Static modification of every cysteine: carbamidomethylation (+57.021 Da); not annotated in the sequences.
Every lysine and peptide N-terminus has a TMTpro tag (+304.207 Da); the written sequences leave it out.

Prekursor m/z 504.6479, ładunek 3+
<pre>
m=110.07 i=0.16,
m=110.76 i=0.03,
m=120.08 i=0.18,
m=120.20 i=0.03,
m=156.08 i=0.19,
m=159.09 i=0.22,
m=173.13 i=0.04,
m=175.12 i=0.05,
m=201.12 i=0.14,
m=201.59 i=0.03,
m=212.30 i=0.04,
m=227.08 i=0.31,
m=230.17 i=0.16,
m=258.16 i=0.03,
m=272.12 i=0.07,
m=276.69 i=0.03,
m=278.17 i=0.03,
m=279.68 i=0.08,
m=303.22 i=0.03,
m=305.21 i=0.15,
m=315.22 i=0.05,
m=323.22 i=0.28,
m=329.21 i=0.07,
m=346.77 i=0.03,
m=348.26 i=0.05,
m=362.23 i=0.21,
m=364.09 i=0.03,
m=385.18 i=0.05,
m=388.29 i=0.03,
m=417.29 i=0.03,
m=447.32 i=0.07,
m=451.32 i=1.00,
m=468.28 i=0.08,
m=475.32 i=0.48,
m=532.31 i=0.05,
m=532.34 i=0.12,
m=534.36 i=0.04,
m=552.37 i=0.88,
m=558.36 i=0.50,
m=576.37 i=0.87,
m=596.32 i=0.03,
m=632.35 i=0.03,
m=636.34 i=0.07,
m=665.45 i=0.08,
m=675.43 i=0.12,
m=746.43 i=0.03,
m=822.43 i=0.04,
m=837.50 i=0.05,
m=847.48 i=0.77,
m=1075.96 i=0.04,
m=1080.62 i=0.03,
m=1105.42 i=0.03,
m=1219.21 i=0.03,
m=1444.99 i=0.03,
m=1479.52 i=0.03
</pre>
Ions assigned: y_1 +K (451.32), y_2 +T (552.37), y_2++ (276.69), y_3 +L (665.45), y_5 +GD (837.50), b_1 +G (362.23), b_2 +I (475.32), b_3 +T (576.37), b_4 +V (675.43), b_6 +GD (847.48), y_2-H2O (534.36), b_3-H2O (558.36), a_2 (447.32), int(TV-CO) (173.13), int(TV) (201.12), int(VGD) (272.12), cleaved tag (305.21)
Rank 1: GITVGDLTK
Confidence in the match: 99%
Chemical formula: C55[13C]14H120N12[15N]4O20
Theoretical neutral mass: 1510.9216 Da
Bond coverage: 7 of 8
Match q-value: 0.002
Measured neutral mass: 1510.922 Da
Order not fixed by the main ion series: G5-D6

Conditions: Digestion was done with trypsin. Which instrument? Orbitrap Exploris 480. Multiply charged fragments may be listed at their singly charged m/z, since the data were charge-deconvoluted.